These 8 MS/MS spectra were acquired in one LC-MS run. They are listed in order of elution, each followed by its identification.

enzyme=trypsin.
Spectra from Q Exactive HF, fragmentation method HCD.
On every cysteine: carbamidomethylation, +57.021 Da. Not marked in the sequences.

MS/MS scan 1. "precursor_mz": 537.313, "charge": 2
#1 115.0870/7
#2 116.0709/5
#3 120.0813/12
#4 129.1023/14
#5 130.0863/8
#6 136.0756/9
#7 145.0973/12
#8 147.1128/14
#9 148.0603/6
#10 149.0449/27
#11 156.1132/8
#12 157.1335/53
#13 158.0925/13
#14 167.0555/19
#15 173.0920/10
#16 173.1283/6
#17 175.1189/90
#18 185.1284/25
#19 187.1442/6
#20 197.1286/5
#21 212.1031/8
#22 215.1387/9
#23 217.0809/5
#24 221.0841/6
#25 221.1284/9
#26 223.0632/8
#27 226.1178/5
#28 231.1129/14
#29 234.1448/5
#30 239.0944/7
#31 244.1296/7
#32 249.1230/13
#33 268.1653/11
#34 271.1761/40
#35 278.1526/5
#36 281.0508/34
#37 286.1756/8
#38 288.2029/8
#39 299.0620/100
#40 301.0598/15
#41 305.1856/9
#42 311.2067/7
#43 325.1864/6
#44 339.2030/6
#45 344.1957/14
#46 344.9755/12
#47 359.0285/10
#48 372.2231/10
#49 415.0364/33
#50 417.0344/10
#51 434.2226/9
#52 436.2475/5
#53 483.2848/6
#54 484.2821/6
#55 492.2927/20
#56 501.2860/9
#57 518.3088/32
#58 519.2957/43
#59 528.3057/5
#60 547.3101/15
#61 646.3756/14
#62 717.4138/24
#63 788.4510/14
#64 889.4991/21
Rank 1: ALTAAVLEASK (prob. 0.99)
Fragment ions:
#1 115.0870/7 n/a
#2 116.0709/5 n/a
#3 120.0813/12 n/a
#4 129.1023/14 y1-H2O
#5 130.0863/8 y1-NH3
#6 136.0756/9 n/a
#7 145.0973/12 n/a
#8 147.1128/14 y1
#9 148.0603/6 n/a
#10 149.0449/27 n/a
#11 156.1132/8 n/a
#12 157.1335/53 a2
#13 158.0925/13 n/a
#14 167.0555/19 n/a
#15 173.0920/10 n/a
#16 173.1283/6 n/a
#17 175.1189/90 n/a
#18 185.1284/25 b2
#19 187.1442/6 n/a
#20 197.1286/5 n/a
#21 212.1031/8 n/a
#22 215.1387/9 n/a
#23 217.0809/5 n/a
#24 221.0841/6 n/a
#25 221.1284/9 n/a
#26 223.0632/8 n/a
#27 226.1178/5 int(TAA-H2O)
#28 231.1129/14 n/a
#29 234.1448/5 y2
#30 239.0944/7 n/a
#31 244.1296/7 int(TAA)
#32 249.1230/13 n/a
#33 268.1653/11 b3-H2O
#34 271.1761/40 n/a
#35 278.1526/5 n/a
#36 281.0508/34 n/a
#37 286.1756/8 b3
#38 288.2029/8 n/a
#39 299.0620/100 n/a
#40 301.0598/15 n/a
#41 305.1856/9 y3
#42 311.2067/7 n/a
#43 325.1864/6 n/a
#44 339.2030/6 b4-H2O
#45 344.1957/14 n/a
#46 344.9755/12 n/a
#47 359.0285/10 n/a
#48 372.2231/10 n/a
#49 415.0364/33 n/a
#50 417.0344/10 n/a
#51 434.2226/9 y4
#52 436.2475/5 y9-H2O++
#53 483.2848/6 n/a
#54 484.2821/6 n/a
#55 492.2927/20 n/a
#56 501.2860/9 n/a
#57 518.3088/32 n/a
#58 519.2957/43 n/a
#59 528.3057/5 p-H2O++
#60 547.3101/15 y5
#61 646.3756/14 y6
#62 717.4138/24 y7
#63 788.4510/14 y8
#64 889.4991/21 y9

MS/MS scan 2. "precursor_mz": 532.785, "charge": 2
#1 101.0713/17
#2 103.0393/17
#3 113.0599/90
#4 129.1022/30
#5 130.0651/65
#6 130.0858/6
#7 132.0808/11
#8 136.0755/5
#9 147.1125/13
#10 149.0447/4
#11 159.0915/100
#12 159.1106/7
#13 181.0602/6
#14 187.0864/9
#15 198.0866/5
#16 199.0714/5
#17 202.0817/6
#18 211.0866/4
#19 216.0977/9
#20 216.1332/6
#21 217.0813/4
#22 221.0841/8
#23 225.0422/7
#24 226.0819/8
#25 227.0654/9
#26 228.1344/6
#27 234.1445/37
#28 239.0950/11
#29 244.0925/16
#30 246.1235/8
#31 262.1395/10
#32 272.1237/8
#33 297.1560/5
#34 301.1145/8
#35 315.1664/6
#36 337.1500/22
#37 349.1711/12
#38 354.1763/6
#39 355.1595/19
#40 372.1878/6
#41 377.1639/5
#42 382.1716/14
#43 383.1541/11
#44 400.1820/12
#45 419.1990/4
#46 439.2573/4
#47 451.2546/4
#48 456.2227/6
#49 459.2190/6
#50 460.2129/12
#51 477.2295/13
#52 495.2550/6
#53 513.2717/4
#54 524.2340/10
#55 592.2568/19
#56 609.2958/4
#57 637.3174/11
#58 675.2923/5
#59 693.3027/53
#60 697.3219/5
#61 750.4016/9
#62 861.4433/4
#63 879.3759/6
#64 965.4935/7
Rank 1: VSQILFDDK (prob. 0.90)
Fragment ions:
#1 101.0713/17 imm. Q
#2 103.0393/17 n/a
#3 113.0599/90 n/a
#4 129.1022/30 y1-H2O
#5 130.0651/65 n/a
#6 130.0858/6 y1-NH3
#7 132.0808/11 n/a
#8 136.0755/5 n/a
#9 147.1125/13 y1
#10 149.0447/4 n/a
#11 159.0915/100 n/a
#12 159.1106/7 a2
#13 181.0602/6 n/a
#14 187.0864/9 n/a
#15 198.0866/5 n/a
#16 199.0714/5 n/a
#17 202.0817/6 n/a
#18 211.0866/4 n/a
#19 216.0977/9 n/a
#20 216.1332/6 n/a
#21 217.0813/4 n/a
#22 221.0841/8 n/a
#23 225.0422/7 n/a
#24 226.0819/8 n/a
#25 227.0654/9 n/a
#26 228.1344/6 n/a
#27 234.1445/37 n/a
#28 239.0950/11 n/a
#29 244.0925/16 n/a
#30 246.1235/8 n/a
#31 262.1395/10 y2
#32 272.1237/8 n/a
#33 297.1560/5 b3-H2O
#34 301.1145/8 n/a
#35 315.1664/6 b3
#36 337.1500/22 n/a
#37 349.1711/12 n/a
#38 354.1763/6 n/a
#39 355.1595/19 n/a
#40 372.1878/6 n/a
#41 377.1639/5 y3
#42 382.1716/14 n/a
#43 383.1541/11 n/a
#44 400.1820/12 n/a
#45 419.1990/4 n/a
#46 439.2573/4 n/a
#47 451.2546/4 n/a
#48 456.2227/6 n/a
#49 459.2190/6 n/a
#50 460.2129/12 n/a
#51 477.2295/13 n/a
#52 495.2550/6 n/a
#53 513.2717/4 n/a
#54 524.2340/10 y4
#55 592.2568/19 n/a
#56 609.2958/4 n/a
#57 637.3174/11 y5
#58 675.2923/5 n/a
#59 693.3027/53 n/a
#60 697.3219/5 n/a
#61 750.4016/9 y6
#62 861.4433/4 n/a
#63 879.3759/6 n/a
#64 965.4935/7 y8

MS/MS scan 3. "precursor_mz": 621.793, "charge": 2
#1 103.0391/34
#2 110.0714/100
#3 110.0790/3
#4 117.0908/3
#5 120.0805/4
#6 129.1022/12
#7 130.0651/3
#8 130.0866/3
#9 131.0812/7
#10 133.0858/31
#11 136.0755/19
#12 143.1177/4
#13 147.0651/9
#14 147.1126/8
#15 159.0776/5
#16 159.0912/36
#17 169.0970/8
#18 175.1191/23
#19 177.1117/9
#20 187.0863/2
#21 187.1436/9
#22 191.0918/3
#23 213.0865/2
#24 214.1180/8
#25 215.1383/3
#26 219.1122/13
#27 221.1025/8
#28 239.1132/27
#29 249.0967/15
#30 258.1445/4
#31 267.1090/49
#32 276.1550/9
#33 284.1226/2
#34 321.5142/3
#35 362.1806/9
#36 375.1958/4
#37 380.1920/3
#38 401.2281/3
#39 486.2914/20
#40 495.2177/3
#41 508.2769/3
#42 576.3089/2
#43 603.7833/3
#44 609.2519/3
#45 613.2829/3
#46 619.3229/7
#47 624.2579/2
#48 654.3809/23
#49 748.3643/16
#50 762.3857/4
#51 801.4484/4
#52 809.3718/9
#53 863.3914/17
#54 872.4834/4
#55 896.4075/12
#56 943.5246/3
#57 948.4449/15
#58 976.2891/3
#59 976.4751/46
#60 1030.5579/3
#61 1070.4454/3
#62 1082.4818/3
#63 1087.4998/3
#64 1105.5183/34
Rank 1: HELDEMLAER (prob. 0.99)
Fragment ions:
#1 103.0391/34 n/a
#2 110.0714/100 imm. H
#3 110.0790/3 n/a
#4 117.0908/3 n/a
#5 120.0805/4 n/a
#6 129.1022/12 n/a
#7 130.0651/3 n/a
#8 130.0866/3 n/a
#9 131.0812/7 n/a
#10 133.0858/31 n/a
#11 136.0755/19 n/a
#12 143.1177/4 n/a
#13 147.0651/9 n/a
#14 147.1126/8 n/a
#15 159.0776/5 n/a
#16 159.0912/36 n/a
#17 169.0970/8 n/a
#18 175.1191/23 y1
#19 177.1117/9 n/a
#20 187.0863/2 n/a
#21 187.1436/9 n/a
#22 191.0918/3 n/a
#23 213.0865/2 n/a
#24 214.1180/8 n/a
#25 215.1383/3 n/a
#26 219.1122/13 n/a
#27 221.1025/8 n/a
#28 239.1132/27 a2
#29 249.0967/15 b2-H2O
#30 258.1445/4 n/a
#31 267.1090/49 b2
#32 276.1550/9 n/a
#33 284.1226/2 n/a
#34 321.5142/3 n/a
#35 362.1806/9 b3-H2O
#36 375.1958/4 y3
#37 380.1920/3 b3
#38 401.2281/3 n/a
#39 486.2914/20 n/a
#40 495.2177/3 b4
#41 508.2769/3 n/a
#42 576.3089/2 n/a
#43 603.7833/3 n/a
#44 609.2519/3 n/a
#45 613.2829/3 p-NH3++
#46 619.3229/7 y5
#47 624.2579/2 b5
#48 654.3809/23 n/a
#49 748.3643/16 y6
#50 762.3857/4 n/a
#51 801.4484/4 n/a
#52 809.3718/9 n/a
#53 863.3914/17 y7
#54 872.4834/4 n/a
#55 896.4075/12 n/a
#56 943.5246/3 n/a
#57 948.4449/15 n/a
#58 976.2891/3 n/a
#59 976.4751/46 y8
#60 1030.5579/3 n/a
#61 1070.4454/3 n/a
#62 1082.4818/3 n/a
#63 1087.4998/3 y9-H2O
#64 1105.5183/34 y9

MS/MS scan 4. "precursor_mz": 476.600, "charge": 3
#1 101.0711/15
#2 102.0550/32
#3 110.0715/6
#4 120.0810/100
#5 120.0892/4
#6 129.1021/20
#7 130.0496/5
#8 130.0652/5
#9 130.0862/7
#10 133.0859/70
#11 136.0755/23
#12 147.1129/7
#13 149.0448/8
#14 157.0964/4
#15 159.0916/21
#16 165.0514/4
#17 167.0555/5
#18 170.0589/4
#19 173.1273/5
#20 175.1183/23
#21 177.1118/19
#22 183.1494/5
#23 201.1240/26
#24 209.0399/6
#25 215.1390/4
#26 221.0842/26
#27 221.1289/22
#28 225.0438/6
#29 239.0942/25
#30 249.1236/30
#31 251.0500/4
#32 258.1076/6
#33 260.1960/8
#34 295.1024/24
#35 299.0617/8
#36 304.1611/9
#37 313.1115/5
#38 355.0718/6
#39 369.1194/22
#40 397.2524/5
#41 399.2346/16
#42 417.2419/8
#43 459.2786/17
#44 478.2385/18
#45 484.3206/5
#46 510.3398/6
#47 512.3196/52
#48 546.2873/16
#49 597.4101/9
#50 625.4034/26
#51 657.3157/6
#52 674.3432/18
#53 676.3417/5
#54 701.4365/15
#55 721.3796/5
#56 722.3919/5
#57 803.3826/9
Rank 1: RLELIEQEIER (prob. 0.99)
Fragment ions:
#1 101.0711/15 imm. Q
#2 102.0550/32 imm. E
#3 110.0715/6 n/a
#4 120.0810/100 n/a
#5 120.0892/4 n/a
#6 129.1021/20 n/a
#7 130.0496/5 n/a
#8 130.0652/5 n/a
#9 130.0862/7 n/a
#10 133.0859/70 n/a
#11 136.0755/23 n/a
#12 147.1129/7 n/a
#13 149.0448/8 n/a
#14 157.0964/4 n/a
#15 159.0916/21 n/a
#16 165.0514/4 n/a
#17 167.0555/5 n/a
#18 170.0589/4 n/a
#19 173.1273/5 n/a
#20 175.1183/23 y1
#21 177.1118/19 n/a
#22 183.1494/5 n/a
#23 201.1240/26 n/a
#24 209.0399/6 n/a
#25 215.1390/4 n/a
#26 221.0842/26 n/a
#27 221.1289/22 n/a
#28 225.0438/6 n/a
#29 239.0942/25 n/a
#30 249.1236/30 n/a
#31 251.0500/4 n/a
#32 258.1076/6 n/a
#33 260.1960/8 n/a
#34 295.1024/24 n/a
#35 299.0617/8 n/a
#36 304.1611/9 y2
#37 313.1115/5 n/a
#38 355.0718/6 n/a
#39 369.1194/22 n/a
#40 397.2524/5 n/a
#41 399.2346/16 b3
#42 417.2419/8 y3
#43 459.2786/17 n/a
#44 478.2385/18 n/a
#45 484.3206/5 a4
#46 510.3398/6 n/a
#47 512.3196/52 b4
#48 546.2873/16 y4
#49 597.4101/9 a5
#50 625.4034/26 b5
#51 657.3157/6 y5-NH3
#52 674.3432/18 y5
#53 676.3417/5 n/a
#54 701.4365/15 n/a
#55 721.3796/5 n/a
#56 722.3919/5 n/a
#57 803.3826/9 y6

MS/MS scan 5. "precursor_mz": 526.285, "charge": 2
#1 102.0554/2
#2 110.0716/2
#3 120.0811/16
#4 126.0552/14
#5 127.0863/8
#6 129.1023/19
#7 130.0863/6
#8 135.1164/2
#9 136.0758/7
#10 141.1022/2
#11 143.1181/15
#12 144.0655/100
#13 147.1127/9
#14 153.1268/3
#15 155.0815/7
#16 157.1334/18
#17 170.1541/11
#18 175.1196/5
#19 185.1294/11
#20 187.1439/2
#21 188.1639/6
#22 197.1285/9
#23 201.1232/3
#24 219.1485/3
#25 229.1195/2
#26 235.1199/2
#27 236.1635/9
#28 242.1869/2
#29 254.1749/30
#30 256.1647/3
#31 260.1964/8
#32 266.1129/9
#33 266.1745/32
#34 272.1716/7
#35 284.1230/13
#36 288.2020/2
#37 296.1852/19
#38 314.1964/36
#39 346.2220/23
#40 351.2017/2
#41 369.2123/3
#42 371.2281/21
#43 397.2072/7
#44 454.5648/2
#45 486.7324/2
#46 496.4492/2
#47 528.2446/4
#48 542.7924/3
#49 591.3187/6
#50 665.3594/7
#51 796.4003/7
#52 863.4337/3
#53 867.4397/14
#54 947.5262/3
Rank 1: ALAMFETLR (prob. 0.90)
Fragment ions:
#1 102.0554/2 imm. E
#2 110.0716/2 n/a
#3 120.0811/16 imm. F
#4 126.0552/14 n/a
#5 127.0863/8 n/a
#6 129.1023/19 n/a
#7 130.0863/6 n/a
#8 135.1164/2 n/a
#9 136.0758/7 n/a
#10 141.1022/2 n/a
#11 143.1181/15 n/a
#12 144.0655/100 n/a
#13 147.1127/9 n/a
#14 153.1268/3 n/a
#15 155.0815/7 n/a
#16 157.1334/18 a2
#17 170.1541/11 n/a
#18 175.1196/5 y1
#19 185.1294/11 b2
#20 187.1439/2 n/a
#21 188.1639/6 n/a
#22 197.1285/9 n/a
#23 201.1232/3 n/a
#24 219.1485/3 n/a
#25 229.1195/2 n/a
#26 235.1199/2 n/a
#27 236.1635/9 n/a
#28 242.1869/2 n/a
#29 254.1749/30 n/a
#30 256.1647/3 b3
#31 260.1964/8 n/a
#32 266.1129/9 n/a
#33 266.1745/32 n/a
#34 272.1716/7 n/a
#35 284.1230/13 n/a
#36 288.2020/2 y2
#37 296.1852/19 n/a
#38 314.1964/36 n/a
#39 346.2220/23 n/a
#40 351.2017/2 n/a
#41 369.2123/3 n/a
#42 371.2281/21 n/a
#43 397.2072/7 n/a
#44 454.5648/2 n/a
#45 486.7324/2 n/a
#46 496.4492/2 n/a
#47 528.2446/4 n/a
#48 542.7924/3 n/a
#49 591.3187/6 n/a
#50 665.3594/7 y5
#51 796.4003/7 y6
#52 863.4337/3 n/a
#53 867.4397/14 y7
#54 947.5262/3 n/a

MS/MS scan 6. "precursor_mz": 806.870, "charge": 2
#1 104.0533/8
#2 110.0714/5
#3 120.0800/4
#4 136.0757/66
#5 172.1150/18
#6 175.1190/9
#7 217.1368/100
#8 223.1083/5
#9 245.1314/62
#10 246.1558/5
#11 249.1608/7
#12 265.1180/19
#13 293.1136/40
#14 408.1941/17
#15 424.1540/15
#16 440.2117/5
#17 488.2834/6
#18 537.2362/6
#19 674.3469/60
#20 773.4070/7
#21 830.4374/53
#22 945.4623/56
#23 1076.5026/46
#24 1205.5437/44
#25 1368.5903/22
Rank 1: MLYEMDGVGEELAR (prob. 0.99)
Fragment ions:
#1 104.0533/8 imm. M
#2 110.0714/5 n/a
#3 120.0800/4 n/a
#4 136.0757/66 imm. Y
#5 172.1150/18 n/a
#6 175.1190/9 y1
#7 217.1368/100 a2
#8 223.1083/5 n/a
#9 245.1314/62 b2
#10 246.1558/5 y2
#11 249.1608/7 n/a
#12 265.1180/19 int(YE-CO)
#13 293.1136/40 int(YE)
#14 408.1941/17 b3
#15 424.1540/15 int(YEM)
#16 440.2117/5 n/a
#17 488.2834/6 y4
#18 537.2362/6 b4
#19 674.3469/60 y6
#20 773.4070/7 y7
#21 830.4374/53 y8
#22 945.4623/56 y9
#23 1076.5026/46 y10
#24 1205.5437/44 y11
#25 1368.5903/22 n/a

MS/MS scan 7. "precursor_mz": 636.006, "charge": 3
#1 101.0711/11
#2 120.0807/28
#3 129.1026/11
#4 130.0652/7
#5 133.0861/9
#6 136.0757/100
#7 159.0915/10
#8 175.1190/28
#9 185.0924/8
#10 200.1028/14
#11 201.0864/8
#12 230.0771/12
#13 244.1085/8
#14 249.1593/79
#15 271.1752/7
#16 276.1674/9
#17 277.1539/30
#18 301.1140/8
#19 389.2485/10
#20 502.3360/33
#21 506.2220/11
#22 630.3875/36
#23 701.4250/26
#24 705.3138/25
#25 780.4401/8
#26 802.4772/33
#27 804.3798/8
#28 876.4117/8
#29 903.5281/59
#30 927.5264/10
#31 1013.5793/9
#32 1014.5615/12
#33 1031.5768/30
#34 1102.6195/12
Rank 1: YLNDAQVAQTTAQLLTR (prob. 0.99)
Fragment ions:
#1 101.0711/11 imm. Q
#2 120.0807/28 n/a
#3 129.1026/11 n/a
#4 130.0652/7 n/a
#5 133.0861/9 n/a
#6 136.0757/100 imm. Y
#7 159.0915/10 n/a
#8 175.1190/28 y1
#9 185.0924/8 n/a
#10 200.1028/14 int(AQ)
#11 201.0864/8 n/a
#12 230.0771/12 int(ND)
#13 244.1085/8 n/a
#14 249.1593/79 a2
#15 271.1752/7 n/a
#16 276.1674/9 y2
#17 277.1539/30 b2
#18 301.1140/8 int(NDA)
#19 389.2485/10 y3
#20 502.3360/33 y4
#21 506.2220/11 b4
#22 630.3875/36 y5
#23 701.4250/26 y6
#24 705.3138/25 b6
#25 780.4401/8 n/a
#26 802.4772/33 y7
#27 804.3798/8 b7
#28 876.4117/8 n/a
#29 903.5281/59 y8
#30 927.5264/10 n/a
#31 1013.5793/9 y9-H2O
#32 1014.5615/12 y9-NH3
#33 1031.5768/30 y9
#34 1102.6195/12 y10

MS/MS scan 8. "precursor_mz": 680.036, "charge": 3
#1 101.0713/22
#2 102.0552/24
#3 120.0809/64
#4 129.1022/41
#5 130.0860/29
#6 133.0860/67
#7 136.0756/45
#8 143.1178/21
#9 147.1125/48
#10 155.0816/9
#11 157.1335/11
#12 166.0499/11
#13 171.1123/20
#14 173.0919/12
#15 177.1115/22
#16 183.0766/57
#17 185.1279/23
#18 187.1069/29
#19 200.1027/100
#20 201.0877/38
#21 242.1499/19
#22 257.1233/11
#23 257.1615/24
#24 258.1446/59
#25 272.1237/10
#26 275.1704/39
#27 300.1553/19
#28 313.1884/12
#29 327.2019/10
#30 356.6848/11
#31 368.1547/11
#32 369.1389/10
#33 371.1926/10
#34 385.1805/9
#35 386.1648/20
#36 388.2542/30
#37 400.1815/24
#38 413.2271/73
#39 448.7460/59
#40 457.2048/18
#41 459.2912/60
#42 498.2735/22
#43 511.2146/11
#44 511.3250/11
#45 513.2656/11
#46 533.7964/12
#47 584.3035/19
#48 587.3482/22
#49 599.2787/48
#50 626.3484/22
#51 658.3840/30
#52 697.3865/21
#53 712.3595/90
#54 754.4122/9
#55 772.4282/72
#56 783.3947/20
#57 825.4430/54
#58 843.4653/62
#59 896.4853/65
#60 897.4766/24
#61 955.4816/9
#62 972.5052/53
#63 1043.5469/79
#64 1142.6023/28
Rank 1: AQGEAAAILAVAEANAQAIQK (prob. 0.99)
Fragment ions:
#1 101.0713/22 imm. Q
#2 102.0552/24 imm. E
#3 120.0809/64 n/a
#4 129.1022/41 y1-H2O
#5 130.0860/29 y1-NH3
#6 133.0860/67 n/a
#7 136.0756/45 n/a
#8 143.1178/21 int(AV-CO)
#9 147.1125/48 y1
#10 155.0816/9 n/a
#11 157.1335/11 int(AI-CO)
#12 166.0499/11 n/a
#13 171.1123/20 int(AV)
#14 173.0919/12 int(EA-CO)
#15 177.1115/22 n/a
#16 183.0766/57 b2-NH3
#17 185.1279/23 int(AI)
#18 187.1069/29 n/a
#19 200.1027/100 b2
#20 201.0877/38 int(EA)
#21 242.1499/19 int(IQ)
#22 257.1233/11 b3
#23 257.1615/24 y2-H2O
#24 258.1446/59 y2-NH3
#25 272.1237/10 int(EAA)
#26 275.1704/39 y2
#27 300.1553/19 int(VAE)
#28 313.1884/12 int(QAI)
#29 327.2019/10 int(AAAI)
#30 356.6848/11 n/a
#31 368.1547/11 b4-H2O
#32 369.1389/10 b4-NH3
#33 371.1926/10 int(AVAE)
#34 385.1805/9 int(ANAQ)
#35 386.1648/20 b4
#36 388.2542/30 y3
#37 400.1815/24 n/a
#38 413.2271/73 n/a
#39 448.7460/59 n/a
#40 457.2048/18 b5
#41 459.2912/60 y4
#42 498.2735/22 n/a
#43 511.2146/11 b6-NH3
#44 511.3250/11 n/a
#45 513.2656/11 y10-H2O++
#46 533.7964/12 n/a
#47 584.3035/19 n/a
#48 587.3482/22 y5
#49 599.2787/48 b7
#50 626.3484/22 n/a
#51 658.3840/30 y6
#52 697.3865/21 n/a
#53 712.3595/90 b8
#54 754.4122/9 n/a
#55 772.4282/72 y7
#56 783.3947/20 n/a
#57 825.4430/54 b9
#58 843.4653/62 y8
#59 896.4853/65 b10
#60 897.4766/24 n/a
#61 955.4816/9 y9-NH3
#62 972.5052/53 y9
#63 1043.5469/79 y10
#64 1142.6023/28 y11